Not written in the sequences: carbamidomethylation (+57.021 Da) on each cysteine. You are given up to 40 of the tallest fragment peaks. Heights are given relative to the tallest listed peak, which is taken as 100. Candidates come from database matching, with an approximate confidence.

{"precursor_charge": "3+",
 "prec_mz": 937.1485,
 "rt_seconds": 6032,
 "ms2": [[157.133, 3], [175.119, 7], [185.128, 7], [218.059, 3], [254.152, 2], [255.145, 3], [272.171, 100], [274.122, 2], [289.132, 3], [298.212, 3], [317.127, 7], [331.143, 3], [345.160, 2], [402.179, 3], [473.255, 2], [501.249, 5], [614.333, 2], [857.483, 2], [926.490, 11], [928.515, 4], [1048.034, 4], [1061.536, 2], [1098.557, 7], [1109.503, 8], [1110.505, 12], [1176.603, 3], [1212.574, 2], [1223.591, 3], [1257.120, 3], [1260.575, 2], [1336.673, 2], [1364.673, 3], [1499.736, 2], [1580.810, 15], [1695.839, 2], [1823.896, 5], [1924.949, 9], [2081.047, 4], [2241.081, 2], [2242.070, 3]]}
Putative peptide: LAICGVTGADPAQVMTRPAVAETIDPR, high
Mods: only the fixed ones
Share of listed intensity explained: 64%
Neutral mass: 2808.424 Da
Interpreted peaks: a2 at 157.133, y1 at 175.119, b2 at 185.128, int(CG) at 218.059, y2-NH3 at 255.145, y2 at 272.171, int(IC) at 274.122, b3 at 298.212, int(CGV) at 317.127, int(ICG) at 331.143, int(AIC) at 345.160, int(AICG) at 402.179, b6 at 614.333, y17(2+) at 926.490, y20(2+) at 1048.034, y21(2+) at 1098.557, y23(2+) at 1176.603

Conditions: The study's record names Alteromonas macleodii and Ruegeria pomeroyi DSS-3. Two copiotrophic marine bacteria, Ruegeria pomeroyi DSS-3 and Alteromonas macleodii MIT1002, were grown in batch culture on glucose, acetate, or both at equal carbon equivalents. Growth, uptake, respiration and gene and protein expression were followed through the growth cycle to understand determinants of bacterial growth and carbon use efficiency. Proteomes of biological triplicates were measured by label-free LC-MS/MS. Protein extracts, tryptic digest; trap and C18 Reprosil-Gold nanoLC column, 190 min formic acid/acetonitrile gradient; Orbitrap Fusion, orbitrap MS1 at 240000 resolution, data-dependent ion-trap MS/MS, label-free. Sample details: strain: DSS-3; material: cells; medium: glucose + acetate. The protease used was trypsin. Spectra were acquired on Orbitrap Fusion.